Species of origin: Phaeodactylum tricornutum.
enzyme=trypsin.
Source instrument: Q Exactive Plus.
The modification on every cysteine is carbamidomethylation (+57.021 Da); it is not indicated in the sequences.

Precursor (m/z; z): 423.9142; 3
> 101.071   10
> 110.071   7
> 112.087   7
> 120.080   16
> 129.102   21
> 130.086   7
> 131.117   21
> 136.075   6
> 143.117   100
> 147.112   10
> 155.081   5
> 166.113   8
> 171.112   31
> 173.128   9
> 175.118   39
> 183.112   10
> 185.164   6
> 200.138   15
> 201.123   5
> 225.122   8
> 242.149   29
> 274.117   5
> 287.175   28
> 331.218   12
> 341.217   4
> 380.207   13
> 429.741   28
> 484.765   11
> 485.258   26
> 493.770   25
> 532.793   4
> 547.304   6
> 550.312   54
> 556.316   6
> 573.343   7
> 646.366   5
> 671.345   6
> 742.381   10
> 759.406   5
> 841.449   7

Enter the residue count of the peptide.
The peptide has 11 residues.

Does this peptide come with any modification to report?
Modifications to report: none.

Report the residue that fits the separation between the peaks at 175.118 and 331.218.
It works out to 156.100, which fits arginine (R) (residue mass 156.101).

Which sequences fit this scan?
1. AVLQVADLERR (prob. 0.99)

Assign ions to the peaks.
143.12 [a2] | 550.31 [y9^2] | 175.12 [y1] | 171.11 [b2] | 242.15 [internal LQ] | 429.74 [y7^2] | 287.18 [y4^2] | 485.26 [y8-NH3^2] | 493.77 [y8^2] | 380.21 [y6^2] | 331.22 [y2] | 484.77 [y8-H2O^2] | 101.07 [imm Q] | 742.38 [y6-NH3] | 166.11 [y2^2] | 573.34 [y4] | 112.09 [imm R-NH3] | 841.45 [y7-NH3] | 671.35 [y5-NH3] | 556.32 [y4-NH3] | 759.41 [y6] | 341.22 [internal VLQ]

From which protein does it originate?
T-complex protein 1 subunit epsilon (PHATRDRAFT_21430, B7G2T8), residues 188 to 198.